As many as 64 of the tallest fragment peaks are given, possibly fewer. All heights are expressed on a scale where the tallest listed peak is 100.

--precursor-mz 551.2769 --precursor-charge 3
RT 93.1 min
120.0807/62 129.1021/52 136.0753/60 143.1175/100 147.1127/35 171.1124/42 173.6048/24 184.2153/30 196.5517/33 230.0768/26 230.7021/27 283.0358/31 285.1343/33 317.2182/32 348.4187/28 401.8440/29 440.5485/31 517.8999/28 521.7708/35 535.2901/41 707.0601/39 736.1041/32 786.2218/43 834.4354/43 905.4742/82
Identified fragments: 147.11 y1 +K | 317.22 y3 +GL | 535.29 y5 +SM | 834.44 y8 +GLE | 905.47 y9 +A | 521.77 y10 2+ +H | 171.11 b2 +VA | 129.10 y1-H2O | 143.12 a2 | 285.13 int(FH) | 120.08 immonium F | 136.08 immonium Y
Best candidate: VAEYFHAGLESMGLK
Posterior probability: 0.99
PTMs: none
Precursor error: +0.8 ppm
Cleavages seen: 7 of 14
Protein match: Alanine--glyoxylate aminotransferase (AGXT, A0A671VS72)
Location: 323-337
Protein's organism: Sparus aurata
Residues whose order the peaks leave open: V1-A2, E3-F5, G8-E10, S11-M12, G13-L14

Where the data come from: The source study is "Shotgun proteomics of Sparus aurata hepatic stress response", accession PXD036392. In terms of species, the sample is from Sparus aurata. Recorded for this sample: material: liver; trial: overcrowding; time: 54 days. Digested with trypsin. Measured on Q Exactive.